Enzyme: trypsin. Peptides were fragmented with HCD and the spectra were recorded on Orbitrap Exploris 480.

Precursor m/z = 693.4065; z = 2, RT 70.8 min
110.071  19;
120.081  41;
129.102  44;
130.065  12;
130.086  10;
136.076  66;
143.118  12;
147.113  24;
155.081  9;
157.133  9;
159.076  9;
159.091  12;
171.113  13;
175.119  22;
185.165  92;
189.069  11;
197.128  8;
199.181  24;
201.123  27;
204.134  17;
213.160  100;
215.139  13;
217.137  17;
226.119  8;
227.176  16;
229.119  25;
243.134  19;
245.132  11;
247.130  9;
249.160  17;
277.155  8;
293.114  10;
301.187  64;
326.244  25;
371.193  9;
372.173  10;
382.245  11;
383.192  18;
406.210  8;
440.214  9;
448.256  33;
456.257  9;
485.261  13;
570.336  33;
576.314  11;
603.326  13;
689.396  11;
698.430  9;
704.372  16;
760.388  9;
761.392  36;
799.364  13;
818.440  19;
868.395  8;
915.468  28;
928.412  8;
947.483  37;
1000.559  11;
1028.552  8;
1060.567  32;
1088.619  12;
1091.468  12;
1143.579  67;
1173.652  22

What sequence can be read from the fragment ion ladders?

Converting the precursor at m/z 693.4065 (2+) to neutral mass gives 1384.798 Da.

y-ion series, C-terminus onward, starting at 19.018 (water plus a proton):
y1 147.113: +128.095 = K
y2 204.134: +57.021 = G
y3 301.187: +97.053 = P
y4 448.256: +147.069 = F
y5 576.314: +128.058 = Q
y6 689.396: +113.082 = L/I
y7 818.440: +129.044 = E
y8 947.483: +129.043 = E
y9 1060.567: +113.084 = L/I
y10 1173.652: +113.085 = L/I
Delta (MH+ - last y): 212.15 = possibly L/I + V (order not shown)

b series, reading in from the N-terminus, initial value a proton (1.007):
b2 213.160: +212.153 = possibly L/I + V (order not shown)
b3 326.244: +113.084 = L/I

The steps fix {212.153}LLEELQFPGK, where a mass stands for residues that they leave open. Leu and Ile weigh the same, so both are written L.

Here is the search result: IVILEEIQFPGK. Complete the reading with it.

212.153 Da is IV, whose residues add up to 212.152.
Calculated mass 1384.797 Da; observed 1384.798 Da.

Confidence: 99%
Peak labels:
y1+: 147.11
y2+: 204.13
y3+: 301.19
y4+: 448.26
y5+: 576.31
y6+: 689.40
y7+: 818.44
y8+: 947.48
y9+: 1060.57
y10+: 1173.65
b2+: 213.16
b3+: 326.24
y1-H2O+: 129.10
y1-NH3+: 130.09
a2+: 185.17
int EIQ: 371.19
int ILEE: 485.26
F immonium: 120.08